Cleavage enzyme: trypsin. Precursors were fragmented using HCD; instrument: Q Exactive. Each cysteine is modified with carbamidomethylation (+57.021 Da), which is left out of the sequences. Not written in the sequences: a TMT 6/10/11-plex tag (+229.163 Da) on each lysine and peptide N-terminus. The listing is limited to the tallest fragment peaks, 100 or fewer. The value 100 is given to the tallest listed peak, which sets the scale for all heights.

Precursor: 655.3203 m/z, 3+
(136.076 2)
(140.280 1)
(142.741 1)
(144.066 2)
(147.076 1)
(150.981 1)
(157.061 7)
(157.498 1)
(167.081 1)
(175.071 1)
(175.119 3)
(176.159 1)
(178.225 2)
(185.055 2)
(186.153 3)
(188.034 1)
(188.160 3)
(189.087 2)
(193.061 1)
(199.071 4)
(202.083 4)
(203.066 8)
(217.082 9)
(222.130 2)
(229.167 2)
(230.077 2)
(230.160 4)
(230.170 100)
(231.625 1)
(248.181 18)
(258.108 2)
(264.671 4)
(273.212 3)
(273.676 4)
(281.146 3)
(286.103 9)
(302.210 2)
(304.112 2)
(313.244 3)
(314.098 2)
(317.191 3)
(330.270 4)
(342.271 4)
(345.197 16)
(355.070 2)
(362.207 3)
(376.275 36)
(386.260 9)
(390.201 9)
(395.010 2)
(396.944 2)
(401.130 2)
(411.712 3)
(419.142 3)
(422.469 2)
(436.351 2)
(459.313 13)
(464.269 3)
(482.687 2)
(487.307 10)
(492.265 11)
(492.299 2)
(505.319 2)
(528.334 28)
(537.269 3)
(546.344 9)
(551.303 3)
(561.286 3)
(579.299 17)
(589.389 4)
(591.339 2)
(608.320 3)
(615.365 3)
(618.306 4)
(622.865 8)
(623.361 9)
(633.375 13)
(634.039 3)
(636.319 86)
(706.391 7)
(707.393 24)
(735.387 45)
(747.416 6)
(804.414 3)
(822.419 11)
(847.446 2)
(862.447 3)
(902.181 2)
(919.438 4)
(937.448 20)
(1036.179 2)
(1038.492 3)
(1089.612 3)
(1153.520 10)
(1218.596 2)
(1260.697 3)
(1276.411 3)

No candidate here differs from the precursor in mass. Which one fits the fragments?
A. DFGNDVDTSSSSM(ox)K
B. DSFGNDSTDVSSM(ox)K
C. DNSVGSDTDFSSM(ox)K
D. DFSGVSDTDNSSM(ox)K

It is D, DFSGVSDTDNSSM(ox)K. Number of matched b and y ions: 3 for A, 4 for B, 2 for C and 10 for D.

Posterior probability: 90%
Annotation:
whole tag: 230.170
SDT-H2O internal: 286.103
SDT internal: 304.112
b1: 345.197
y1: 376.275
SDTD internal: 419.142
y2-CH4SO: 459.313
a2: 464.269
b2: 492.265
y3-CH4SO: 546.344
a3: 551.303
b3-H2O: 561.286
b3: 579.299
a4: 608.320
b4-H2O: 618.306
y4-CH4SO: 633.375
b4: 636.319
a5: 707.393
b5: 735.387
y5-CH4SO: 747.416
b6-H2O: 804.414
b6: 822.419
y6-CH4SO: 862.447
b7-H2O: 919.438
b7: 937.448
b8: 1038.492
b9: 1153.520